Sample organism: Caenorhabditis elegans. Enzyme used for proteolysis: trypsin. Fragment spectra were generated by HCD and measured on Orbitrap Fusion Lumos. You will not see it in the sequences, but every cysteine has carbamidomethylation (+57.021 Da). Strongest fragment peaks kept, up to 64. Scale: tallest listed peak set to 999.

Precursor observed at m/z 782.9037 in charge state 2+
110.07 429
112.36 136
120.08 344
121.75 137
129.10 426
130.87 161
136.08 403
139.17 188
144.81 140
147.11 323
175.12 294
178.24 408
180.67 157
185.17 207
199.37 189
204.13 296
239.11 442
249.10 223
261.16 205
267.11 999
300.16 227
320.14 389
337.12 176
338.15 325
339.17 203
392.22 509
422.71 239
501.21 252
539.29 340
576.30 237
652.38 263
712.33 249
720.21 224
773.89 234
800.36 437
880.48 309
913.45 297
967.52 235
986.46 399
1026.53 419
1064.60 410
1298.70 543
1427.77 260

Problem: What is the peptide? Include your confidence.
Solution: HEAYAIDILFSTGK
Confidence in the match: 99%
Close rivals: none

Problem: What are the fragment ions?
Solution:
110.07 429 imm. H
112.36 136 unknown
120.08 344 imm. F
121.75 137 unknown
129.10 426 y1-H2O
130.87 161 unknown
136.08 403 imm. Y
139.17 188 unknown
144.81 140 unknown
147.11 323 y1
175.12 294 unknown
178.24 408 unknown
180.67 157 unknown
185.17 207 unknown
199.37 189 unknown
204.13 296 y2
239.11 442 a2
249.10 223 b2-H2O
261.16 205 internal LF
267.11 999 b2
300.16 227 internal AID
320.14 389 b3-H2O
337.12 176 unknown
338.15 325 b3
339.17 203 unknown
392.22 509 y4
422.71 239 unknown
501.21 252 b4
539.29 340 y5
576.30 237 unknown
652.38 263 y6
712.33 249 unknown
720.21 224 unknown
773.89 234 precursor-H2O^2
800.36 437 b7
880.48 309 y8
913.45 297 b8
967.52 235 unknown
986.46 399 unknown
1026.53 419 b9
1064.60 410 y10
1298.70 543 y12
1427.77 260 y13

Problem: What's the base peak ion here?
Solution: The ion at m/z 267.11 is b2, corresponding to the first 2 residues (HE), charge 1+.

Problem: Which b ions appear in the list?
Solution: b2, b3, b4, b7, b8 and b9.

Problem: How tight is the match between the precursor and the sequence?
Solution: By calculation the m/z is 782.9039, which means an error of -0.3 ppm.